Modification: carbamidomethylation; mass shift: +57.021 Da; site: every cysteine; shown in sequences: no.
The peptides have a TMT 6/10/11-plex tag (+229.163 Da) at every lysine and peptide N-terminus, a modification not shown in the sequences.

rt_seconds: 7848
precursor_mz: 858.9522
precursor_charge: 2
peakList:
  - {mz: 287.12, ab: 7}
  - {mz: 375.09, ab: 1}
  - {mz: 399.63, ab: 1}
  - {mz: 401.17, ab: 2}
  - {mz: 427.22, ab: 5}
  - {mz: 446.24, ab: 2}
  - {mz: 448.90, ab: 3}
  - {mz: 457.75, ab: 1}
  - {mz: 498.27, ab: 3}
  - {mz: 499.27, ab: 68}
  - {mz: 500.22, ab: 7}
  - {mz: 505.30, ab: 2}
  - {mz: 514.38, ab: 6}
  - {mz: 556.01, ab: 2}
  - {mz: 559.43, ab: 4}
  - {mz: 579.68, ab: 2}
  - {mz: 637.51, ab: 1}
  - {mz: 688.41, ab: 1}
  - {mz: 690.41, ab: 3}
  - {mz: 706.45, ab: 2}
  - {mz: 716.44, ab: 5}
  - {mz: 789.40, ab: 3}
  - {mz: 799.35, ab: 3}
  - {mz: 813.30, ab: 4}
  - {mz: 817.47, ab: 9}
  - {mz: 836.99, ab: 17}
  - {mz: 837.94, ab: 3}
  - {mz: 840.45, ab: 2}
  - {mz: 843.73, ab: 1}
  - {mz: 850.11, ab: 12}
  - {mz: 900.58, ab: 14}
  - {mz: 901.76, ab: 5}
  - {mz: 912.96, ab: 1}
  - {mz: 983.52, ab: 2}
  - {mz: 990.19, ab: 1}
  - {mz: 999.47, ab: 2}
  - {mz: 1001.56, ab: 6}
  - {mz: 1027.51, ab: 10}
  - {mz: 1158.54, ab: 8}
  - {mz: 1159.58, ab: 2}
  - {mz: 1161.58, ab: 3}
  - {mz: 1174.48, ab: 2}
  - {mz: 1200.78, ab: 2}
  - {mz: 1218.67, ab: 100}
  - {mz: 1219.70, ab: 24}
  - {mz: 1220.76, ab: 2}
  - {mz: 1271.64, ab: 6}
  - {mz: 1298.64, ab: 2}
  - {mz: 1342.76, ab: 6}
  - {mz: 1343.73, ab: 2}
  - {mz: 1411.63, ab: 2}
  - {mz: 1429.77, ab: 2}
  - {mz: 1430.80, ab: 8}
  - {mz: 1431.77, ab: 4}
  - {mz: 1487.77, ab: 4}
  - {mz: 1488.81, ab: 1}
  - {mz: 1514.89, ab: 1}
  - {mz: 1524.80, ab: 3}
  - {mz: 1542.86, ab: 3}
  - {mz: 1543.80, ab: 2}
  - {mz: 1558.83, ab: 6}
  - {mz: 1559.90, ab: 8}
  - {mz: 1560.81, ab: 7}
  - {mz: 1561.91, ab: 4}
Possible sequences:
#1 GPDGCTPLMLASLR (confident)
PTMs: only the fixed ones
Calculated mass: 1715.8902 Da
Share of listed intensity explained: 76%
Backbone bonds with an ion: 11 of 13
Protein match: Neurogenic locus notch homolog protein 2 (NOTCH2, Q04721)
Residues: 1825-1838
Organism: Homo sapiens
Residues whose order the peaks leave open: P2-D3, P7-L8
Peaks accounted for:
b1 287.12
y4 446.24
b3 499.27
b3 isotope 500.22
y5 559.43
y6 690.41
b5 716.44
a6 789.40
b6-H2O 799.35
b6 817.47
p-H2O²⁺ 850.11
y8 900.58
y8 isotope 901.76
y9 1001.56
b8 1027.51
b9 1158.54
b9 isotope 1159.58
y10 1161.58
y11-H2O 1200.78
y11 1218.67
y11 isotope 1219.70
b10 1271.64
b11 1342.76
b11 isotope 1343.73
b12-H2O 1411.63
b12 1429.77
y13 1430.80
y13 isotope 1431.77
b13-H2O 1524.80
b13 1542.86
b13 isotope 1543.80

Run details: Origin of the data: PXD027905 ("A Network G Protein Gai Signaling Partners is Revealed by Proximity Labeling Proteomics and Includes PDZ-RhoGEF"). The sample was obtained from Homo sapiens. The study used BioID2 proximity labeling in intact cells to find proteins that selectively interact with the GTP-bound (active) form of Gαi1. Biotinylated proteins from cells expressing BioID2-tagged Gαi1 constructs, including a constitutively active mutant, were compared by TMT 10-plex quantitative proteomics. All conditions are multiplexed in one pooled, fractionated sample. The protein sample was treated with trypsin for digestion. Instrument = Orbitrap Fusion; fragmentation = CID. Fragments were measured at unit resolution, so match them within 0.5 m/z.